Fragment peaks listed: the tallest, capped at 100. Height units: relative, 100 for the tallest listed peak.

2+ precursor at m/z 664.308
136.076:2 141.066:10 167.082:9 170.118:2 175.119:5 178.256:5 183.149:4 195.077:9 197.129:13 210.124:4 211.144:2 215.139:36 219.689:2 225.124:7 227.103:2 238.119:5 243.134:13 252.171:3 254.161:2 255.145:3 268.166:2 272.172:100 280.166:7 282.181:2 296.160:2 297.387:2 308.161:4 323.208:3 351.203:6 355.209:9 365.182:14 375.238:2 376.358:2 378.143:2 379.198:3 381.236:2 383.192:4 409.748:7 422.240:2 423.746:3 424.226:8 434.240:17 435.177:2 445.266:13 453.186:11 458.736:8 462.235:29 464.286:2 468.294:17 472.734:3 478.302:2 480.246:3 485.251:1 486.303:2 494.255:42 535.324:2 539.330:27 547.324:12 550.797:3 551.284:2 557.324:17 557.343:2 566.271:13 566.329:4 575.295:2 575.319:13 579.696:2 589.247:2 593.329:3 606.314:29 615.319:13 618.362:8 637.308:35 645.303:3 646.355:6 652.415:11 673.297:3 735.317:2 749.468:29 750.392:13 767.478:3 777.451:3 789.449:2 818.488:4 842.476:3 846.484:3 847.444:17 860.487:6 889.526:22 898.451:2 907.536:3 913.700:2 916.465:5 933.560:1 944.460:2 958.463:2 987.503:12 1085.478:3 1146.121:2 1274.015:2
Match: ELAS[Phospho]PLALT[Phospho]PR
Estimated probability: 0.99
Formula: C52H92N14O22P2; Monoisotopic mass: 1326.5986 Da; Intensity explained: 58%; From protein: Nuclear pore membrane glycoprotein 210 (Nup210, Q9QY81); Position in protein: 1836-1846; Measured neutral mass: 1326.601 Da
Peak identities: 272.17 y2, 494.26 y9-H3PO4^2, 215.14 a2, 637.31 y5, 749.47 y7-H3PO4, 539.33 y5-H3PO4, 468.29 y4-H3PO4, 847.44 y7, 750.39 y6, 566.27 y4, 615.32 precursor-H3PO4^2, 243.13 b2, 987.50 y9-H3PO4, 652.42 y6-H3PO4, 453.19 y3, 355.21 y3-H3PO4, 424.23 y7^2, 458.74 y8-H3PO4^2, 225.12 b2-H2O, 175.12 y1, 916.47 y8-H3PO4, 183.15 PL-CO internal, 383.19 b4-H3PO4, 1085.48 y9, 255.15 y2-NH3, 593.33 b6-H3PO4, 550.80 y10-H3PO4^2, 777.45 b8-H3PO4, 673.30 b6-H2O, 480.25 b5-H3PO4, 958.46 b9-H3PO4, 435.18 y3-H2O, 296.16 b3-H2O, 254.16 y2-H2O, 375.24 y7-H3PO4^2, 378.14 S[Phospho]PL internal, 282.18 PLA internal, 211.14 PL internal

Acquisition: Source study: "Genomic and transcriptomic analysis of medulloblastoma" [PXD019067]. Biological source: Mus musculus. Sample details: material: cerebellar neural progenitor cells (primary culture); extract: phosphopeptides. Proteins were digested with trypsin. For these measurements the instrument was LTQ Orbitrap Elite.